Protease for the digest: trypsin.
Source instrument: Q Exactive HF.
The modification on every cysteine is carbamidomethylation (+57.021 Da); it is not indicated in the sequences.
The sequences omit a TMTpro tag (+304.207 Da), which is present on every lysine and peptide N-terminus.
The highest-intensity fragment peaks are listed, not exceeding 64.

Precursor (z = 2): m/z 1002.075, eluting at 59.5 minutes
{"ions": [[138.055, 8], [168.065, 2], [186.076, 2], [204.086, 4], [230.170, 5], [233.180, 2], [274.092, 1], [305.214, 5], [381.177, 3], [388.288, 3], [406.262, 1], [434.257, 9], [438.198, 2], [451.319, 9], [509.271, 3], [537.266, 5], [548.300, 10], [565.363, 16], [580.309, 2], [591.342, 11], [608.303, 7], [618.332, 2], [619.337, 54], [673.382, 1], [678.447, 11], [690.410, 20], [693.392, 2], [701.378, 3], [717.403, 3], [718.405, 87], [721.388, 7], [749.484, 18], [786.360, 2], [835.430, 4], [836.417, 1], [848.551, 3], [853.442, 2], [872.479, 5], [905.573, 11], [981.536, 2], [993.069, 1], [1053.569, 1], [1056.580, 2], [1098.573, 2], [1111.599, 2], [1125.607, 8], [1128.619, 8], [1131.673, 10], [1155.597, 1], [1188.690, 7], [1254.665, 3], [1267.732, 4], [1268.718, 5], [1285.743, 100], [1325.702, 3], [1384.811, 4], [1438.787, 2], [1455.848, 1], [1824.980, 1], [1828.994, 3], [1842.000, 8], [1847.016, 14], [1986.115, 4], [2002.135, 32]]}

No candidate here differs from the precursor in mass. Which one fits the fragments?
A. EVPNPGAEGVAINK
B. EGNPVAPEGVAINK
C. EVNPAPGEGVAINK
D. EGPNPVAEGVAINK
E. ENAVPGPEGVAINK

Select E (ENAVPGPEGVAINK). A count of matched b and y ions gives 12 for A, 14 for B, 13 for C, 12 for D and 21 for E.

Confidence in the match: near certain, 99%
Assigned peaks:
ion	m/z
y10	1285.743
b4	718.405
b3	619.337
a4	690.410
y4	749.484
y2	565.363
y3	678.447
y6	905.573
a3	591.342
b2	548.300
y8	1131.673
y1	451.319
b1	434.257
y9	1188.690
y10-NH3	1268.718
PGPEGV internal	537.266
intact tag	305.214
b6	872.479
y11	1384.811
y10-H2O	1267.732
PGPE internal	381.177
b10	1254.665
b11	1325.702
y5	848.551
b4-NH3	701.378
b12	1438.787
b8	1098.573
PGPEG internal	438.198
b9	1155.597
a1	406.262
y12	1455.848
prec-H2O^2	993.069